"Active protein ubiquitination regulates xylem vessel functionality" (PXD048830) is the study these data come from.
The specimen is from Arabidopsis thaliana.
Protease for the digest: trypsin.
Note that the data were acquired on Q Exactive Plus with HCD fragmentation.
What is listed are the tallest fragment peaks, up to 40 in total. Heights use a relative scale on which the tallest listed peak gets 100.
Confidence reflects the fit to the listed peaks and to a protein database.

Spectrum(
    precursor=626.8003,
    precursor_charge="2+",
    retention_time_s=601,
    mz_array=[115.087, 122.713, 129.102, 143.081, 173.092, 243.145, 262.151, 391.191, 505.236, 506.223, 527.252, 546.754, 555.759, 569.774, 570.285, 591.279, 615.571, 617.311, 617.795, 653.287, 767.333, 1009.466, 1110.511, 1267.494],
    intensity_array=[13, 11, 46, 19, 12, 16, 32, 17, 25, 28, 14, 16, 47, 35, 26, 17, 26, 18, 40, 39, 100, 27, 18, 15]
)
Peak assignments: 262.151 (y2 +SR), 391.191 (y3 +E), 506.223 (y4 +D), 653.287 (y5 +F), 767.333 (y6 +N), 1009.466 (y7 +K[GG]), 505.236 (y7²⁺), 1110.511 (y8 +T), 555.759 (y8²⁺), 591.279 (y9²⁺ +A), 143.081 (b2 +AA), 546.754 (y8-H2O²⁺), 115.087 (a2), 617.795 (parent-H2O²⁺), 173.092 (int(AT))
Candidates: {"AATK[GG]NFDESR": "almost certain"}
Modified residues: a diglycine remnant of ubiquitin on K4
Share of listed intensity explained: 69%
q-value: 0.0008
Measured neutral mass: 1251.586 Da
Residues the ladder does not order: S9-R10